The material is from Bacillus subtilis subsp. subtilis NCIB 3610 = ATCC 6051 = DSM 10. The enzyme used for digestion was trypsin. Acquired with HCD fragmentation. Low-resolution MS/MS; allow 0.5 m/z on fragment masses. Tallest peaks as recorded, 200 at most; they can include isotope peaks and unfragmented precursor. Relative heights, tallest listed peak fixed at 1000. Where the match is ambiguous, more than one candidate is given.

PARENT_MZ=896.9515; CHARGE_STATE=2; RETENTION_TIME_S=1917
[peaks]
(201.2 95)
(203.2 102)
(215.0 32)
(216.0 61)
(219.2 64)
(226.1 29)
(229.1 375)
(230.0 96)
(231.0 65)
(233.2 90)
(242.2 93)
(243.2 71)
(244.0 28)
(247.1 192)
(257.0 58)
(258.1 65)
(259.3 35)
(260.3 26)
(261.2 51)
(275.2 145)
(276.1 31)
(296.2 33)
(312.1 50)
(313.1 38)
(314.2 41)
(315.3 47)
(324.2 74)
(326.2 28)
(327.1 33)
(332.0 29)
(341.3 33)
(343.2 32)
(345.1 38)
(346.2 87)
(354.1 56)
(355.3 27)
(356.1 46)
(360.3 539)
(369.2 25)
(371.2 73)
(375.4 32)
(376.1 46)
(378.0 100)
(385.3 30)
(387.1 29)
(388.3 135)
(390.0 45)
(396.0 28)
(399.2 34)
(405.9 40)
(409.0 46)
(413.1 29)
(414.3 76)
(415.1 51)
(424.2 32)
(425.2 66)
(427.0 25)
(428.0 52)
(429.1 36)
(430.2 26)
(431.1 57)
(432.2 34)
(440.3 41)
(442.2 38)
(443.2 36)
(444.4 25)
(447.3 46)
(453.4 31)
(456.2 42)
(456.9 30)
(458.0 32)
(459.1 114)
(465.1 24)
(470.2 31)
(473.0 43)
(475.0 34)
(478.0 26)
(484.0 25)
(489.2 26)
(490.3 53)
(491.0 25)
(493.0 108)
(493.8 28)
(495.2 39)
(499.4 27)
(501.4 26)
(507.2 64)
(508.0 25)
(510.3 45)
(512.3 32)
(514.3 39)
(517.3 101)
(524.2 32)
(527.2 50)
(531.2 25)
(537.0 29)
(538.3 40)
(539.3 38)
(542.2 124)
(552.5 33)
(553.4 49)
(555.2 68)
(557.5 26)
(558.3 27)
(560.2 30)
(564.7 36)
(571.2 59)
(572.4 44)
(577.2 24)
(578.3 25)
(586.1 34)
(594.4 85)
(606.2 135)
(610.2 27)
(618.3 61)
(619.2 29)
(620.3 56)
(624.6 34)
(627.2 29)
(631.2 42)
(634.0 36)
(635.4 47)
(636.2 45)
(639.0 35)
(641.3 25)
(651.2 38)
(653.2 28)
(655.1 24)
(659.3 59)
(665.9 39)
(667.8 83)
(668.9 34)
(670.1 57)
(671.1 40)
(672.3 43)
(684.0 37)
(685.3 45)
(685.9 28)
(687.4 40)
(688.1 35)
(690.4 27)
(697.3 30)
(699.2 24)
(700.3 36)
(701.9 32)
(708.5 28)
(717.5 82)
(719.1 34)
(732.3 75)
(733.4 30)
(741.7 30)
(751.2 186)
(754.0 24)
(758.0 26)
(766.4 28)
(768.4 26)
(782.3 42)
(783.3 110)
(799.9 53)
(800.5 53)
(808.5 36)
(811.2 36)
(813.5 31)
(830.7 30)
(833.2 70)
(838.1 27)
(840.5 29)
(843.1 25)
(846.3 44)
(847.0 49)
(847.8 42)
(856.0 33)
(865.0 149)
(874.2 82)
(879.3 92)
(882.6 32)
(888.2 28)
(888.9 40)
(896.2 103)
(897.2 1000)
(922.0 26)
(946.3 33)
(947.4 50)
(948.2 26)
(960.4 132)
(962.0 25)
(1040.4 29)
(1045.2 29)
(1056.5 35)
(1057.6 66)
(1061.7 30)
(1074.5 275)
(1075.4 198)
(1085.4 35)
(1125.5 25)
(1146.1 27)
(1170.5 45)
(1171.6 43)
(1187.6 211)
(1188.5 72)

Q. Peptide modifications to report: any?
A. Yes. Reportable: oxidation on M5.

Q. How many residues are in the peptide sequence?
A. Number of residues: 15.

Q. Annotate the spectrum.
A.
360.3	b3
229.1	b2
1074.5	y9
1187.6	y10
1075.4	y9 M+1
275.2	y2
606.2	b5
388.3	y3
960.4	y8
459.1	b4
517.3	y4
201.2	a2
594.4	y10²⁺
667.8	y11²⁺
717.5	y12²⁺
732.3	y6
371.2	y3-NH3
1188.5	y10 M+1
618.3	y5
431.1	a4
947.4	b8
1170.5	y10-NH3
846.3	y7
1056.5	y9-H2O
733.4	y6 M+1
619.2	y5 M+1
948.2	b8 M+1

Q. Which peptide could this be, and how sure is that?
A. IDMVM(ox)INNNNTELKK, near certain, 99%

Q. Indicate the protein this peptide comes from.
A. Oligopeptide-binding protein OppA (oppA, P24141), residues 248 to 262.

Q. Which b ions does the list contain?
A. b2, b3, b4, b5 and b8.

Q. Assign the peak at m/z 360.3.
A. You are looking at b3 at m/z 360.3, which corresponds to the first 3 residues (IDM), charge 1+.

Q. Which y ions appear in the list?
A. y2, y3, y4, y5, y6, y7, y8, y9, y10, y11 and y12.